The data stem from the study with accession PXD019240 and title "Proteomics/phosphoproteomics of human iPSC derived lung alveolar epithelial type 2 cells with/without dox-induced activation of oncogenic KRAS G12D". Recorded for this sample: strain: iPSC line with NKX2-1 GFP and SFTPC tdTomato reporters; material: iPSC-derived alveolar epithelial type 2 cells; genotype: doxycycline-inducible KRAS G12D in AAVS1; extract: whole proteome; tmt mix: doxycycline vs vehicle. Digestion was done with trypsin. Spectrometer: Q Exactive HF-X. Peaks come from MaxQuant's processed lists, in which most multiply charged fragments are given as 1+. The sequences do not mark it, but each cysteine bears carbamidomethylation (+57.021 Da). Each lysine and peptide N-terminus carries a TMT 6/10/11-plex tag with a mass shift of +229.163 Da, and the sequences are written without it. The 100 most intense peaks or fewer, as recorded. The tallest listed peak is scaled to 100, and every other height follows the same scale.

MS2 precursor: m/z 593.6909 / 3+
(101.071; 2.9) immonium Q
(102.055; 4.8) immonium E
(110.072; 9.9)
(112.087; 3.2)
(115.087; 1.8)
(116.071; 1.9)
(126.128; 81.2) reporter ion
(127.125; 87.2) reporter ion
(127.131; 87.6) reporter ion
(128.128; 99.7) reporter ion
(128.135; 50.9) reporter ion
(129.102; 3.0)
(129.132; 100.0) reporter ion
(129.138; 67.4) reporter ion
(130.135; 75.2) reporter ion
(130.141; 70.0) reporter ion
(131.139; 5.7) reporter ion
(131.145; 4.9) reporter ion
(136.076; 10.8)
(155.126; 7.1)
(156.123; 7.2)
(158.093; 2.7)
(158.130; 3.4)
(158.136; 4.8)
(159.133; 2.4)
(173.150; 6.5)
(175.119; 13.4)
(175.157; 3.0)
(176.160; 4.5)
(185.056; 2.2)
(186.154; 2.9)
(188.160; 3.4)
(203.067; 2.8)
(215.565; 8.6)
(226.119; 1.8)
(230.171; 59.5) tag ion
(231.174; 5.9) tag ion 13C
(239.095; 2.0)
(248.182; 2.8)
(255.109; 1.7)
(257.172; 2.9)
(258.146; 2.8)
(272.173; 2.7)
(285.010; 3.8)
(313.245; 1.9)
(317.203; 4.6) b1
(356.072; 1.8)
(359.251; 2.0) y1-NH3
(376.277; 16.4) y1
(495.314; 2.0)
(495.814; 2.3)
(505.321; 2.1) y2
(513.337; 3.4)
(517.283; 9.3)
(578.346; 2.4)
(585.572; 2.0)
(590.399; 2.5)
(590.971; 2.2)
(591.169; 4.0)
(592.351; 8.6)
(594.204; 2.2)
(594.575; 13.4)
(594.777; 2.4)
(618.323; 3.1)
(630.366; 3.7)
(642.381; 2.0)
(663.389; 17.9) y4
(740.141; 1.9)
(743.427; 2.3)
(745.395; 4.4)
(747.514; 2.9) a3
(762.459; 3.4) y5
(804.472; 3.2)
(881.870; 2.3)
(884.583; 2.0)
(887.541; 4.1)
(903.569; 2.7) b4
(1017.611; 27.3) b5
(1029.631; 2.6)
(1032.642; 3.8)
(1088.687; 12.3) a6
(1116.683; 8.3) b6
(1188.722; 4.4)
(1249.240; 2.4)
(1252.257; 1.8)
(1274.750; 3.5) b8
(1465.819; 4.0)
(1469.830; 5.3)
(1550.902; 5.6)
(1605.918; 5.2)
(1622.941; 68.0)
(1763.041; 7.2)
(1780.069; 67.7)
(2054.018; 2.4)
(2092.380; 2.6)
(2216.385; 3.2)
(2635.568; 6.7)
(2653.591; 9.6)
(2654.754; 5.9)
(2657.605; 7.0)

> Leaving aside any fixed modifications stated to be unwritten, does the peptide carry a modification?
Modifications to report: none.

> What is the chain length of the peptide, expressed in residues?
10 residues long.

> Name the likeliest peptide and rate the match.
  STKQNVASEK	very high, 99%

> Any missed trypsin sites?
1, C-terminal to K3.

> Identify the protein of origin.
Brefeldin A-inhibited guanine nucleotide-exchange protein 2 (ARFGEF2, Q9Y6D5), residues 841 to 850.